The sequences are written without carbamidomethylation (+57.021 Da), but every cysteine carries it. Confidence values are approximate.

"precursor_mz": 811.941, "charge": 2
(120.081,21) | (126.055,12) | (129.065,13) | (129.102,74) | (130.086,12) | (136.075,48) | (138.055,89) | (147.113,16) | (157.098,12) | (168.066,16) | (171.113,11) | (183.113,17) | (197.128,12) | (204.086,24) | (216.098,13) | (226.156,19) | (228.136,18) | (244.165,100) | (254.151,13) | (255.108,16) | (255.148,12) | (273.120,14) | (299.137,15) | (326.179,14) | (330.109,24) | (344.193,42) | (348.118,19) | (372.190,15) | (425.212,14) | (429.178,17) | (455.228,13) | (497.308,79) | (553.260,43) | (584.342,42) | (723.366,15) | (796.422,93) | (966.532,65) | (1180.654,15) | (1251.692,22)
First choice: AGSGVATLGLPDSPGVPK
Confidence: 99%
Elemental formula: C71H119N19O24 | Intensity explained: 68% | Precursor neutral mass: 1621.867 Da
Ion assignments:
- 129.065: b2
- 129.102: y1-18
- 130.086: y1-17
- 147.113: y1
- 157.098: internal GV
- 171.113: internal VA
- 197.128: internal VP
- 216.098: b3
- 226.156: y2-18
- 228.136: internal GVA
- 244.165: y2
- 254.151: internal PGV
- 255.108: b4-18
- 273.120: b4
- 344.193: a5
- 372.190: b5
- 425.212: b6-18
- 497.308: y5
- 553.260: internal PDSPGV
- 584.342: y6
- 796.422: y8
- 966.532: y10
- 1180.654: y12
- 1251.692: y13

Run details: Organism of origin: Arabidopsis thaliana. Recorded for this sample: material: seedlings; time: 10 days growth; medium: liquid half-strength Murashige and Skoog with 1% sucrose; extract: microsomal fraction, anti-GFP immunoprecipitation. Proteins were cut into peptides with trypsin. How were the spectra acquired? On Q Exactive HF, using HCD.